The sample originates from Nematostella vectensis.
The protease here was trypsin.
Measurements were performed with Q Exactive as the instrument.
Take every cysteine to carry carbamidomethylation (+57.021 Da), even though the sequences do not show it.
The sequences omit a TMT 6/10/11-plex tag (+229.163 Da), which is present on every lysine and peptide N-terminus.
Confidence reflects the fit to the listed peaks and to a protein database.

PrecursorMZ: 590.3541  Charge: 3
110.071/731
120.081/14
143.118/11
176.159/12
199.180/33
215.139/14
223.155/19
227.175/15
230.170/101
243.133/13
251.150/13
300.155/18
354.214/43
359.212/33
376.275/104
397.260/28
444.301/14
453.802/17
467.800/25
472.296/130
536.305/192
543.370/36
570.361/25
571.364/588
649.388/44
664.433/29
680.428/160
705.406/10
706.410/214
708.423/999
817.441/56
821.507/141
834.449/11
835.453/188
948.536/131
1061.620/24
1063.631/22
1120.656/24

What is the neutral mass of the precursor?
By the relation M = (m/z − 1.00728) × 3, M is 1768.040 Da.

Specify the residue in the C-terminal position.
K (lysine).

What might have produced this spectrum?
#1 ELVHIIEGLCK - firm

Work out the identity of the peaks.
| m/z | ion |
|---|---|
| 110.071 | H immonium |
| 199.180 | internal-II-CO |
| 215.139 | internal-IE-CO |
| 223.155 | internal-HI-CO |
| 227.175 | internal-II |
| 230.170 | intact tag |
| 243.133 | internal-IE |
| 251.150 | internal-HI |
| 300.155 | internal-IEG |
| 359.212 | b1 |
| 376.275 | y1 |
| 444.301 | a2 |
| 467.800 | b6++ |
| 472.296 | b2 |
| 536.305 | y2 |
| 543.370 | a3 |
| 571.364 | b3 |
| 649.388 | y3 |
| 680.428 | a4 |
| 706.410 | y4 |
| 708.423 | b4 |
| 817.441 | y5-H2O |
| 821.507 | b5 |
| 835.453 | y5 |
| 948.536 | y6 |
| 1061.620 | y7 |
| 1063.631 | b7 |
| 1120.656 | b8 |

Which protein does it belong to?
E3 ubiquitin-protein ligase UBR4 N-terminal domain-containing protein (NEMVEDRAFT_v1g98120, A7RYW7), residues 39 to 49.